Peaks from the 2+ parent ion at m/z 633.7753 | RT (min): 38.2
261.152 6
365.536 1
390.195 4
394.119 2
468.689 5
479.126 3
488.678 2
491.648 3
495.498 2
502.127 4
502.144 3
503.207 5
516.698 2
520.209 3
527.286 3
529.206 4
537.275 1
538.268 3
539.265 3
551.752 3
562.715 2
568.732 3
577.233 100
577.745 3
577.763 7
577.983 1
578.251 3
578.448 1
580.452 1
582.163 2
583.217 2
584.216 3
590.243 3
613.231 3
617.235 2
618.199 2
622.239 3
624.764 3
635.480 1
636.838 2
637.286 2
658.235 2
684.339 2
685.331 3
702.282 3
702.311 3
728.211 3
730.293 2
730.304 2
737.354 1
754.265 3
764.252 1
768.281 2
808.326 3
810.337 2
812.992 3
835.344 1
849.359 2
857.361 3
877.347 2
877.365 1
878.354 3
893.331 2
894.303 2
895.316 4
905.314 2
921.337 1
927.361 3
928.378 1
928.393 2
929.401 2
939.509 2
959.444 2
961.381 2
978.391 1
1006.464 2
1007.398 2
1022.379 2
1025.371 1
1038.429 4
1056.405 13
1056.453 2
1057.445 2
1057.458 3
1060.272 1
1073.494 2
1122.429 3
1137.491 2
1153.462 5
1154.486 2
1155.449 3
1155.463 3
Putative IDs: {"LPEY[Phospho]FFENK": "secure, 99%"}
Mods: phosphorylation on Y4
Explained intensity: 44%
Bonds covered: 7 of 8
Observed mass: 1265.536 Da
Stretches of unproven order: N8-K9
Peak identities:
| m/z | ion |
|---|---|
| 577.233 | y8++ |
| 1056.405 | y7 |
| 261.152 | y2 |
| 1153.462 | y8 |
| 390.195 | y3 |
| 624.764 | p-H2O++ |
| 927.361 | y6 |
| 878.354 | b6 13C |
| 877.347 | b6 |
| 583.217 | b4 |
| 849.359 | a6 |
| 730.293 | b5 |
| 684.339 | y5 |
| 537.275 | y4 |

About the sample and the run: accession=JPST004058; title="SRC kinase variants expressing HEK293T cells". The sample was sourced from Homo sapiens. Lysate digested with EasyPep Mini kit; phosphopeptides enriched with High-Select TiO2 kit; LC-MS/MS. Experimental condition: strain: HEK293T; material: cell lysate; extract: TiO2 phosphopeptide enrichment. The enzyme used for digestion was trypsin.